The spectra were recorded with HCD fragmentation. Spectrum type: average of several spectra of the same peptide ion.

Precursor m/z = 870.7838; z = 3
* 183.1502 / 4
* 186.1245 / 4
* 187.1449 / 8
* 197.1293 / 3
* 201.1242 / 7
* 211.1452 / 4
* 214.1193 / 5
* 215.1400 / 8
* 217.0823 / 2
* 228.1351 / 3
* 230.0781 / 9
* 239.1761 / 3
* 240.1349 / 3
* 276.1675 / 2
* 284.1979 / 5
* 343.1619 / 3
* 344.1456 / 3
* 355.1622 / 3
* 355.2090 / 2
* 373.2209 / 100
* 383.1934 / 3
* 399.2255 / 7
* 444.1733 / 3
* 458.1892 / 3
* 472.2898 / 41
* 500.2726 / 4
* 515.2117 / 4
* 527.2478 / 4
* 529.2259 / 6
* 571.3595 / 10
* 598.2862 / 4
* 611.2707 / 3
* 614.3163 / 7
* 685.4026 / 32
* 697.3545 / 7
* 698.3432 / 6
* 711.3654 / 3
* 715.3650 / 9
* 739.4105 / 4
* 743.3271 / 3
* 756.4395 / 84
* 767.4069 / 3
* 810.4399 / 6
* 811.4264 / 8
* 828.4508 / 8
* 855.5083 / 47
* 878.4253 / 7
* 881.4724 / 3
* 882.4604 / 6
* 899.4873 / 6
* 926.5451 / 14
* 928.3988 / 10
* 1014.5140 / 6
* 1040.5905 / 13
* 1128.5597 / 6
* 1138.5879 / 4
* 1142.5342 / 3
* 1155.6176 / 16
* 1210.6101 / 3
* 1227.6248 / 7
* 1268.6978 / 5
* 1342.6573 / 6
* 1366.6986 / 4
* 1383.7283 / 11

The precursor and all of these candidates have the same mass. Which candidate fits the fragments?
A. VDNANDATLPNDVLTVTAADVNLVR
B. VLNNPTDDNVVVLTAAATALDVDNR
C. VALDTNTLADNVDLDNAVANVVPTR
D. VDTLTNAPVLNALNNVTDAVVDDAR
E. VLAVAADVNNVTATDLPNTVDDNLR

C

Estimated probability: 0.99
Fragment annotation:
y2	276.1675
y3	373.2209
y4	472.2898
y5	571.3595
y6	685.4026
y7	756.4395
y8	855.5083
y9	926.5451
y10	1040.5905
y11	1155.6176
y12	1268.6978
y13	1383.7283
b3	284.1979
b4	399.2255
b5	500.2726
b6	614.3163
b7	715.3650
b8	828.4508
b9	899.4873
b10	1014.5140
b11	1128.5597
b12	1227.6248
b13	1342.6573
y3-H2O	355.2090
y4-NH3^2	228.1351
y7-NH3	739.4105
y11-NH3	1138.5879
y13-NH3	1366.6986
b7-H2O	697.3545
b7-NH3	698.3432
b8-H2O	810.4399
b8-NH3	811.4264
b9-H2O	881.4724
b9-NH3	882.4604
b12-NH3	1210.6101
int NV-CO	186.1245
int TL-CO	187.1449
int VP	197.1293
int NV	214.1193
int TL	215.1400
int DT	217.0823
int DN	230.0781
int LDN	343.1619
int DLD	344.1456
int DNVD	444.1733
int DLDN	458.1892